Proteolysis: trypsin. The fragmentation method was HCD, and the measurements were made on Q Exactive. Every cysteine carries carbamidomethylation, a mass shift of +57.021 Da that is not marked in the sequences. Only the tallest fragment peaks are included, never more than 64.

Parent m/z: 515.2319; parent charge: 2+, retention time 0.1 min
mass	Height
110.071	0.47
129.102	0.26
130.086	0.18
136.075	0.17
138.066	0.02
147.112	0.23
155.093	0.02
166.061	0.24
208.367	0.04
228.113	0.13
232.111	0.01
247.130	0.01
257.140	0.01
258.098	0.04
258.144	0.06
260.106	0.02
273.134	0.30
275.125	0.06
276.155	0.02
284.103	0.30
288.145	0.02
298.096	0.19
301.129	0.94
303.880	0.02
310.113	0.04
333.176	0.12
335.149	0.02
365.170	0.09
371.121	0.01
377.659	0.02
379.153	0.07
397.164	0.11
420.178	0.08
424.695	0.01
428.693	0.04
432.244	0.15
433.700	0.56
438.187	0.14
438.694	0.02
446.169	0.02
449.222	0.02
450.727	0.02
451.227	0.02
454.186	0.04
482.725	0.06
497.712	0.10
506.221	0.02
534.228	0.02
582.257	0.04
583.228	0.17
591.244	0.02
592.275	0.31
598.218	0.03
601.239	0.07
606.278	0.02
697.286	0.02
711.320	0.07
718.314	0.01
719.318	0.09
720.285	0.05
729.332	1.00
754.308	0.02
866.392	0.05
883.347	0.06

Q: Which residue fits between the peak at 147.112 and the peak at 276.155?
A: For a gap of 129.043, the match is glutamate (E), with residue mass 129.043.

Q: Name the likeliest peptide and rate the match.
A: YHHCVGEK (confident, 99%)

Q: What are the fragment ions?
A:
- y1, 147.112
- y2, 276.155
- y3, 333.176
- y4, 432.244
- y5, 592.275
- y6, 729.332
- y6++, 365.170
- y7, 866.392
- y7++, 433.700
- b2, 301.129
- b3, 438.187
- b4, 598.218
- b5, 697.286
- b6, 754.308
- b6++, 377.659
- b7, 883.347
- y1-H2O, 129.102
- y1-NH3, 130.086
- y2-H2O, 258.144
- y6-H2O, 711.320
- y7-H2O++, 424.695
- b3-H2O, 420.178
- a2, 273.134
- precursor-H2O++, 506.221
- internal-CV-CO, 232.111
- internal-HH-CO, 247.130
- internal-CV, 260.106
- internal-HH, 275.125
- internal-HC, 298.096
- internal-HCV, 397.164
- internal-CVGE, 446.169
- internal-HCVG, 454.186
- immonium H, 110.071
- immonium Y, 136.075

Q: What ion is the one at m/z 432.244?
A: m/z 432.244, ion y4, the last 4 residues (VGEK), charge 1+.

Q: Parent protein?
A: 5'(3')-deoxyribonucleotidase, cytosolic type (NT5C, Q8TCD5), residues 105 to 112.